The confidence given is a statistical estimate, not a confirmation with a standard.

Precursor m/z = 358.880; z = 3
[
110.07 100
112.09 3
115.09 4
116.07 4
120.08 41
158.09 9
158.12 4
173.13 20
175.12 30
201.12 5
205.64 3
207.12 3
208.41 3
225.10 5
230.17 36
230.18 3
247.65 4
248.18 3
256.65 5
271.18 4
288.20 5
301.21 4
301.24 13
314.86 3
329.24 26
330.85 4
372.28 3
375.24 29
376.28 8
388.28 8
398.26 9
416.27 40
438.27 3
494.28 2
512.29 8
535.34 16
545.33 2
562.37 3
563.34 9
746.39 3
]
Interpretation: [TMT6plex]-VSFHSLR (confidence 0.99)
Modified residues: a TMT 6/10/11-plex tag on the N-terminus
Molecular formula: C46[13C]4H80N13[15N]O12
Taxon: Homo sapiens
Order not fixed by the main ion series: none
Peak labels: 110.07: imm(H); 120.08: imm(F); 416.27: b2; 230.17: tag ion; 175.12: y1; 375.24: y3; 329.24: b1; 173.13: int. SL-CO; 535.34: a3; 301.24: a1; 158.09: y1-NH3; 398.26: b2-H2O; 563.34: b3; 388.28: a2; 512.29: y4; 288.20: y2; 201.12: int. SL; 256.65: y4++; 225.10: int. HS; 247.65: y4-H2O++; 271.18: y2-NH3; 112.09: imm(R-NH3); 746.39: y6; 494.28: y4-H2O; 545.33: b3-H2O

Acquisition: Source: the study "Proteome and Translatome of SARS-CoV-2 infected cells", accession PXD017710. The specimen is from Homo sapiens. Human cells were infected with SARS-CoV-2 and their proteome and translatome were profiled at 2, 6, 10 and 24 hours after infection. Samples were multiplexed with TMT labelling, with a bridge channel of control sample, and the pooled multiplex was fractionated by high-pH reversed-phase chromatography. Sample details: run type: fraction series; material: cells; fraction: 8. Digestion enzyme: trypsin. Instrument: Q Exactive HF (fragmentation by HCD).